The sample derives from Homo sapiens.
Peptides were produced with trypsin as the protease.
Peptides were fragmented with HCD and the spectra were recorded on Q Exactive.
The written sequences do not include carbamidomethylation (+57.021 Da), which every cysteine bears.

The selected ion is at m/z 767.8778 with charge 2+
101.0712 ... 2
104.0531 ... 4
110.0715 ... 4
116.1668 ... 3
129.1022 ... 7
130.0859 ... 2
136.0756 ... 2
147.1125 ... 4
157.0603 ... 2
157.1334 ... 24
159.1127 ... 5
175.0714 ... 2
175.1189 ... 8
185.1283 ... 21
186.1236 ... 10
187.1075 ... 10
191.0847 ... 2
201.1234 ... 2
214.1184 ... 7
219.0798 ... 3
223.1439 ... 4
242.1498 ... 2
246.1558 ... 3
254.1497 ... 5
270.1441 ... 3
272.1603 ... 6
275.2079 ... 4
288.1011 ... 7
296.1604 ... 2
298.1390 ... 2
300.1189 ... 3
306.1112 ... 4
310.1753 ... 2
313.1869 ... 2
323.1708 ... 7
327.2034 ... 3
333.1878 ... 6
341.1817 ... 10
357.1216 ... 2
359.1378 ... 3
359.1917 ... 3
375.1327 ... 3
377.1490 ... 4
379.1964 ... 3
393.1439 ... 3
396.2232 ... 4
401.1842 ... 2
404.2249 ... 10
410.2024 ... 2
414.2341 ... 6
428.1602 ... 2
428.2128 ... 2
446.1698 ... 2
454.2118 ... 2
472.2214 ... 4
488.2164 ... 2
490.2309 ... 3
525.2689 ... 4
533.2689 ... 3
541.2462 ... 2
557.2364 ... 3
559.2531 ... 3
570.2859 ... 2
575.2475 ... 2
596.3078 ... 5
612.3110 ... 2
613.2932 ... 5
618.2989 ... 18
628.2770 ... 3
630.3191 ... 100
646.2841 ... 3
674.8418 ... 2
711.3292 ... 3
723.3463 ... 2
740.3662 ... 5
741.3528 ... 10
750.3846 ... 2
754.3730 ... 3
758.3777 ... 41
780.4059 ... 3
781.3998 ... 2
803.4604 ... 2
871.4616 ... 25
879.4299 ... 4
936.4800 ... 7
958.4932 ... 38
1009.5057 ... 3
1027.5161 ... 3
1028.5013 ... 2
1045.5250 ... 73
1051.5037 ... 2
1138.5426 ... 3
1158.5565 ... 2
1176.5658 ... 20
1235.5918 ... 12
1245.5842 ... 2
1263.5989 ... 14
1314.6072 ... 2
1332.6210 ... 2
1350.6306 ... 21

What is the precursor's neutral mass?
1533.741 Da = 2 × (m/z − 1.00728).

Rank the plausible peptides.
ALSSMSSLQPEASAR
Probability: 0.99

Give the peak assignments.
630.3191: y6
1045.5250: y10
758.3777: y7
958.4932: y9
871.4616: y8
157.1334: a2
1350.6306: y13
185.1283: b2
1176.5658: y11
1263.5989: y12
404.2249: y4
341.1817: b4-H2O
741.3528: y7-NH3
175.1189: y1
288.1011: int(SSM-H2O)
333.1878: y3
272.1603: b3
254.1497: b3-H2O
613.2932: y6-NH3
740.3662: y7-H2O
472.2214: b5-H2O
104.0531: imm(M)
306.1112: int(SSM)
1027.5161: y10-H2O
646.2841: b7-H2O
359.1917: b4
559.2531: b6-H2O
219.0798: int(SM)
393.1439: int(SSMS)
246.1558: y2
533.2689: y5
490.2309: b5
1028.5013: y10-NH3
175.0714: int(SS)
201.1234: int(LS)
298.1390: int(PEA)
242.1498: int(LQ)
1332.6210: y13-H2O
157.0603: int(SS-H2O)
101.0712: imm(Q)
612.3110: y6-H2O
191.0847: int(SM-CO)
1245.5842: y12-H2O
1158.5565: y11-H2O

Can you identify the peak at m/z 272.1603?
That's b3 at m/z 272.1603, in other words the first 3 residues (ALS), charge 1+.